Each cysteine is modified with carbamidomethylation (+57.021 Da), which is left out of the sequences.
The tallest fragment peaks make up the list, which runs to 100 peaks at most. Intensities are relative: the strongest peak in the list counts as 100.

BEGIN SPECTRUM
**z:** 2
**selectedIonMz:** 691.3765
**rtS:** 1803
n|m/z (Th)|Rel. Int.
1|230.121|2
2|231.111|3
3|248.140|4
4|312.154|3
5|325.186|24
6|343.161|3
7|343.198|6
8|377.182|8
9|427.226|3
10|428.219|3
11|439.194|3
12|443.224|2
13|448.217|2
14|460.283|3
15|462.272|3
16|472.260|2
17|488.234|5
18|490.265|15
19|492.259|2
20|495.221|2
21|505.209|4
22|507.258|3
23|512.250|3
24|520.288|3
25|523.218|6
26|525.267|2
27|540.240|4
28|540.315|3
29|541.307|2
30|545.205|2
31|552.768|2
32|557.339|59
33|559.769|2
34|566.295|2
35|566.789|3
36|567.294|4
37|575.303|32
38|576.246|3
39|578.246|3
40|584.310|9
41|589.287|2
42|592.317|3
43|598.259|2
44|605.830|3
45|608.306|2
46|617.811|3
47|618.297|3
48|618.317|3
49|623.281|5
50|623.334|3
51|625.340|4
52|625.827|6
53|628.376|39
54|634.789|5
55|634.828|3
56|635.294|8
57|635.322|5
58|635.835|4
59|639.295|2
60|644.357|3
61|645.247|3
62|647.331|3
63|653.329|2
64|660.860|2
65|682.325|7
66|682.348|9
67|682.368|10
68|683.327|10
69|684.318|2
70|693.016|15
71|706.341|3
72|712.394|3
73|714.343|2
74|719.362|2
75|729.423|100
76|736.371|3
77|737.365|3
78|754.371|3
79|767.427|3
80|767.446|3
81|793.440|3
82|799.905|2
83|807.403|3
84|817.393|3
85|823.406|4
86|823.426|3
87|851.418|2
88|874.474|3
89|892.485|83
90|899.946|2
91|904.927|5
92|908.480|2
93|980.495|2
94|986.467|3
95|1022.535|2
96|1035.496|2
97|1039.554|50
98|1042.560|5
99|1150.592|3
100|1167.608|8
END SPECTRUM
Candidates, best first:
#1 ITQFYTAPTAIR [confident, 99%]
Modifications: none
Chemical formula: C64H100N16O18
Precursor error: -1.2 ppm
Order not fixed by the main ion series: T9-R12
Fragment matches: b3-H2O (325.186), b3 (343.198), internal TQF (377.182), internal QFY (439.194), y4 (460.283), a4 (462.272), b4-H2O (472.260), b4 (490.265), y9^2 (520.288), internal TQFY (540.240), y5-NH3 (540.315), y5 (557.339), y10-H2O^2 (575.303), y10^2 (584.310), y11-H2O^2 (625.827), y6 (628.376), y11^2 (634.828), b5-H2O (635.322), b5 (653.329), prec-H2O^2 (682.368), y7-NH3 (712.394), y7 (729.423), b6-H2O (736.371), b6 (754.371), b7-H2O (807.403), y8-H2O (874.474), y8 (892.485), y9-NH3 (1022.535), y9 (1039.554), y10-NH3 (1150.592), y10 (1167.608)

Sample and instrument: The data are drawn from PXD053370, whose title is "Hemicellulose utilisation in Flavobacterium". Material from Flavobacterium sp. F52 was analysed. Sample conditions: strain: DSM2064 (UW101); material: whole cells; medium: minimal A medium with xyloglucan. Digestion protease: trypsin. Spectra were acquired on Orbitrap Fusion.